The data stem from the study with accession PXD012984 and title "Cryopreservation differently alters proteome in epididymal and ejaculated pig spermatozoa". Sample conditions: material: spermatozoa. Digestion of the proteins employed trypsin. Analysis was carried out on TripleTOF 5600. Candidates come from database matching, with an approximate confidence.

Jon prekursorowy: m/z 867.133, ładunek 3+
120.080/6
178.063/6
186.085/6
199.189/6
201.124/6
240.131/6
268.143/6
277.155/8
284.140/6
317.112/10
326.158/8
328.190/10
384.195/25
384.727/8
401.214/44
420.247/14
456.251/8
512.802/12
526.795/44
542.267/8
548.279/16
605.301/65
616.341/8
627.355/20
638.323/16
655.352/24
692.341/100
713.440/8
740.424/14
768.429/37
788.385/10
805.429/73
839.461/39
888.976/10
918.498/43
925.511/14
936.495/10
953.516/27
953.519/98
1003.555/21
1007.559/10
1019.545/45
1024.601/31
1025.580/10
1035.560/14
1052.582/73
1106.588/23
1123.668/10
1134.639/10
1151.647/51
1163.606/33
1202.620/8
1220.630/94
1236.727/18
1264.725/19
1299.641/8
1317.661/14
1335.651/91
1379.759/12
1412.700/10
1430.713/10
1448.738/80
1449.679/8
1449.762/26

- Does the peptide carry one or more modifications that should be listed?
  No modifications to list.

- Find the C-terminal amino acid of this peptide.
  Arginine, symbol R.

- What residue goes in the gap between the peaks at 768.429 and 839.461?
  The gap equals 71.032 and corresponds to alanine (A), which has a residue mass of 71.037.

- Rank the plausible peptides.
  {"QREQLLANVVLDGGSTLLSGFPER": 0.99}

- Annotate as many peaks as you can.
  120.080 imm(F) | 186.085 int. AN | 201.124 int. LS | 268.143 b2-NH3 | 384.195 y3-NH3 | 384.727 b6^2+ | 401.214 y3 | 420.247 b7^2+ | 526.795 b9^2+ | 542.267 b4 | 548.279 y4 | 605.301 y5 | 627.355 a5 | 638.323 b5-NH3 | 655.352 b5 | 692.341 y6 | 768.429 b6 | 788.385 y7-NH3 | 805.429 y7 | 839.461 b7 | 888.976 b17-H2O^2+ | 918.498 y8 | 936.495 b8-NH3 | 953.516 b8 | 1019.545 y9 | 1035.560 b9-NH3 | 1052.582 b9 | 1106.588 y10 | 1134.639 b10-NH3 | 1151.647 b10 | 1163.606 y11 | 1202.620 y12-H2O | 1220.630 y12 | 1264.725 b11 | 1317.661 y13-H2O | 1335.651 y13 | 1379.759 b12 | 1430.713 y14-H2O | 1448.738 y14

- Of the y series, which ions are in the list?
  y3, y4, y5, y6, y7, y8, y9, y10, y11, y12, y13 and y14.

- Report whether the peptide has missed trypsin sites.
  After R2; 1 in total.

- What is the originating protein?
  Actin-like protein 7B (A0A4X1SP70), residues 330 to 353; number of other genes with the same peptide: 1.

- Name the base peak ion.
  Ion y6 is the peak at m/z 692.341: the last 6 residues (SGFPER), charge 1+.